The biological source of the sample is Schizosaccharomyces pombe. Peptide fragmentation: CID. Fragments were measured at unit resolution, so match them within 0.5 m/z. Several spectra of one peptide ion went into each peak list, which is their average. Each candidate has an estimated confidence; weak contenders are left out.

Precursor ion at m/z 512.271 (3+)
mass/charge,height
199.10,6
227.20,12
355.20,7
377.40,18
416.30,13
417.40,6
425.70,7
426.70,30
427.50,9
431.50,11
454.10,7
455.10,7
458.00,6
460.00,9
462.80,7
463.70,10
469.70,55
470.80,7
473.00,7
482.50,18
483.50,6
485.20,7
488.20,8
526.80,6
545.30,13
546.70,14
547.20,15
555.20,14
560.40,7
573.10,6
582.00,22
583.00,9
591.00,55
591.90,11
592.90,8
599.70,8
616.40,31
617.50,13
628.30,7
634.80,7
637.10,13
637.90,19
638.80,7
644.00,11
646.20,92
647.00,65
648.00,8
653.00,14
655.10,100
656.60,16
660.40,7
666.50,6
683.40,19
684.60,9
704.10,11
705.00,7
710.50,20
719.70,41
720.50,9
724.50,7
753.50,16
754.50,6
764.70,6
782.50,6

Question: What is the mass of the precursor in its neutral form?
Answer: With 1.00728 as the proton mass, (m/z − 1.00728) × 3 = 1533.791 Da.

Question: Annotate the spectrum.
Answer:
199.10  a2
227.20  b2
355.20  b3
377.40  y6++
416.30  y3
426.70  y7++
482.50  y8-H2O++
545.30  y4
555.20  y9++
560.40  b10++
591.00  y10++
616.40  y5
617.50  y5 13C
655.10  y11++
683.40  b6
684.60  b6 13C
719.70  y12++
753.50  y6
754.50  y6 13C
782.50  b7

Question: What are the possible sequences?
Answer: PEQAQEVHAEIRK (confidence 99%)